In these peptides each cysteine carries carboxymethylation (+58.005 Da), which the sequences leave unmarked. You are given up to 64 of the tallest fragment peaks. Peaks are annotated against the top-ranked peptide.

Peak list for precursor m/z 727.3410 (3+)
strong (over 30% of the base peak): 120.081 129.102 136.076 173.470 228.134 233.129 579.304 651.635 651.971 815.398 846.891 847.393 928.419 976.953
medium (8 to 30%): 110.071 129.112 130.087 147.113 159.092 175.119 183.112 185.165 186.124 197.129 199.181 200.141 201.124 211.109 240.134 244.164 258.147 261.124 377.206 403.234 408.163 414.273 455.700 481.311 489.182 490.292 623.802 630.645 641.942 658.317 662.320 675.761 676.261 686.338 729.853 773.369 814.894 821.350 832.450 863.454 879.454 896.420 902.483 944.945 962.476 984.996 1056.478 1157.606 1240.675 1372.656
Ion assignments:
imm H 110.07
y1-H2O 129.10
y1-NH3 130.09
imm Y 136.08
y1 147.11
a2 200.14
b2-NH3 211.11
b2 228.13
y2-H2O 258.15
y3 377.21
internal PYM(ox) 408.16
y4 490.29
y16^3+ 651.64
y16^3+ iso1 651.97
b6-CH4SO 658.32
y11^2+ 686.34
y12^2+ 729.85
y13^2+ 773.37
y14-CH4SO^2+ 814.89
y14^2+ 846.89
y14^2+ iso1 847.39
y7 863.45
y15-CH4SO^2+ 896.42
y15^2+ 928.42
y16-CH4SO^2+ 944.95
y16^2+ 976.95
Best candidate: INPYM(ox)SSPCHIEMILTEK
Confidence: confident
Modified residues: oxidation on M5; Monoisotopic mass: 2178.9999 Da; Precursor mass error: +0.6 ppm; Matched intensity: 52%; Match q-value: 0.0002; Organism: Homo sapiens

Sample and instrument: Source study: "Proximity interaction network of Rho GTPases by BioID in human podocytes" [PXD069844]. The sample was taken from Homo sapiens. Experimental condition: material: immortalized podocytes, streptavidin pulldown; treatment: BioID bait Rac1; genotype: nucleotide-free mutant. Protein digestion was performed with trypsin. For these measurements the instrument was Orbitrap Fusion.